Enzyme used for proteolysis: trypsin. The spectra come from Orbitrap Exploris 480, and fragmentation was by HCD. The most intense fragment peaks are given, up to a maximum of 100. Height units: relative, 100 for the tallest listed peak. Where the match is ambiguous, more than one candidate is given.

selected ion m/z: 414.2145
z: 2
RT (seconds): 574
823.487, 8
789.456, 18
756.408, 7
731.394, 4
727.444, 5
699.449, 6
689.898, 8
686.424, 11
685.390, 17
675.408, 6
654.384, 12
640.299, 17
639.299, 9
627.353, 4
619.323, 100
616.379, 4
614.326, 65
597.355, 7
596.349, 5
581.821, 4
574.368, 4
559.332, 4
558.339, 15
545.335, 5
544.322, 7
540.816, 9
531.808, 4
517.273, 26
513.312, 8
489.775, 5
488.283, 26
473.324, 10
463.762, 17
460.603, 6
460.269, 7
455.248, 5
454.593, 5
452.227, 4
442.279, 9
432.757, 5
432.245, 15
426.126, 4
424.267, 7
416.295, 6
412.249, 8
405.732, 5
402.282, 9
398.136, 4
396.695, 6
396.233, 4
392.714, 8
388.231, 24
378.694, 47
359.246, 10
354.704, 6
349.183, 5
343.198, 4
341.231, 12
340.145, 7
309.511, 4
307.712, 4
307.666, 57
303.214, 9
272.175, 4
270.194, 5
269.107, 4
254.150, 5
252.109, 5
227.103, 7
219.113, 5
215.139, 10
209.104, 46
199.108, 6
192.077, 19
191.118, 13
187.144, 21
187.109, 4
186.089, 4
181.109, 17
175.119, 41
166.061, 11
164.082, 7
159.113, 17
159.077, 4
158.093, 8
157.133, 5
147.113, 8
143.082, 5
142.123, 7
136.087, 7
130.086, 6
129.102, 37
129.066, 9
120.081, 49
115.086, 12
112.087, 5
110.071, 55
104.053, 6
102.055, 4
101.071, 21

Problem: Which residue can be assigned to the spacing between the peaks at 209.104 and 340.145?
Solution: The match is methionine (M): gap 131.041, residue mass 131.040.

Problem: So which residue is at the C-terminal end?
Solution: R, arginine.

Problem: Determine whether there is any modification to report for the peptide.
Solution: None.

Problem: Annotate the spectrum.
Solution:
y1 +R: 175.119
y3 +AL: 359.246
y4 +E: 488.283
y5 +M: 619.323
y6^2+ +H: 378.694
b2 +AH: 209.104
b3 +M: 340.145
y1-NH3: 158.093
a2: 181.109
immonium E: 102.055
immonium M: 104.053
immonium H: 110.071
immonium R-NH3: 112.087

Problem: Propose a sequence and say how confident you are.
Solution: AHMEALR - 0.99
Likely co-fragmented peptide: RLATATIHNTTAVKR/4 at m/z 413.99, with b2 270.194, y2 303.214, b3 341.231, y3 402.282, b4 442.279, b5 513.312, y5 574.368, b7 727.444, y7 789.456